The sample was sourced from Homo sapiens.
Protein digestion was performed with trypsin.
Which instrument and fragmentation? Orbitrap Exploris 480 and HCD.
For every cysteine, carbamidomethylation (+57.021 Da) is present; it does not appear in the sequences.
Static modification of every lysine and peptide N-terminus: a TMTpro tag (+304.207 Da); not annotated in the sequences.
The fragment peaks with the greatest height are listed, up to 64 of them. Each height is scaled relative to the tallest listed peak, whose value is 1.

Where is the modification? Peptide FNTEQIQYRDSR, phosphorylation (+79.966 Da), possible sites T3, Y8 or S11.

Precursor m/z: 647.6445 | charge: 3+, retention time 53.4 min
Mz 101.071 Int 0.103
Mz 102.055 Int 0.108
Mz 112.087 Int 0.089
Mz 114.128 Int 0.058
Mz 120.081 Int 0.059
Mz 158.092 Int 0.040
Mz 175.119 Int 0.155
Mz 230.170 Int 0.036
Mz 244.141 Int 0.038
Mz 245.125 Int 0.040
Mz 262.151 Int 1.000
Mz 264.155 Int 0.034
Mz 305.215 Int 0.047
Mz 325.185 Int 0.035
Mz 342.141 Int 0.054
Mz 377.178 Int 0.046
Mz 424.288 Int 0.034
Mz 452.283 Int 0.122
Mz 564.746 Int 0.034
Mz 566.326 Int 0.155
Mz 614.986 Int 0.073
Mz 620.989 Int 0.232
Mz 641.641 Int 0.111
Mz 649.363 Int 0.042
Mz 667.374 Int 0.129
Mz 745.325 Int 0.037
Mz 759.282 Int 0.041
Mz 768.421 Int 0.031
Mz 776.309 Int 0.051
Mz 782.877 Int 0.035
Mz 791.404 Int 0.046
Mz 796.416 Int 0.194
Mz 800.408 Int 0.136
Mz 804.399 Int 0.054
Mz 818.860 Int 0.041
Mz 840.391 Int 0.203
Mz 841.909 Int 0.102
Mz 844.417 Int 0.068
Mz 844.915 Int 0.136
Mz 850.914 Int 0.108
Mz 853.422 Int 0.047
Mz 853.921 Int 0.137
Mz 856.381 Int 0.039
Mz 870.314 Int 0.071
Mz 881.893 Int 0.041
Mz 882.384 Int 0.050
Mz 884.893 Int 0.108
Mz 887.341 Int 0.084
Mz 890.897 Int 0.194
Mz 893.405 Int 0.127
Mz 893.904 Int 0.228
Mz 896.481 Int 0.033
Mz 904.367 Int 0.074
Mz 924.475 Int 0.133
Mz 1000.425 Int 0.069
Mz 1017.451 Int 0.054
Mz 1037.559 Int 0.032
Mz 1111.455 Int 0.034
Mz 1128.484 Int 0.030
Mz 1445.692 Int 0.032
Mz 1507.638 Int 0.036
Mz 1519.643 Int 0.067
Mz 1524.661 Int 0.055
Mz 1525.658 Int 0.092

Y8 is the modified position, so the peptide reads FNTEQIQY[Phospho]RDSR. A fit to y2 at 262.151, y3 at 377.178 and b10++ at 840.391 is obtained with Y8 and not with S11. A modification at Y8 accounts for b3 at 667.374, b4 at 796.416 and b5 at 924.475, whereas one at T3 does not.

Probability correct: 0.99
Ions assigned:
262.151  y2
840.391  b10++
796.416  b4
566.326  b2
175.119  y1
924.475  b5
667.374  b3
452.283  b1
641.641  precursor-H2O+++
102.055  E immonium
101.071  Q immonium
112.087  R-NH3 immonium
887.341  y6-NH3
904.367  y6
614.986  precursor-H3PO4+++
1000.425  y7-NH3
120.081  F immonium
1017.451  y7
776.309  y5
305.215  tag ion
377.178  y3
649.363  b3-H2O
759.282  y5-NH3
245.125  y2-NH3
158.092  y1-NH3
244.141  y2-H2O
745.325  y11++
782.877  b9++
564.746  y8-NH3++
424.288  a1
896.481  a5
1037.559  b6
768.421  a4
1128.484  y8-NH3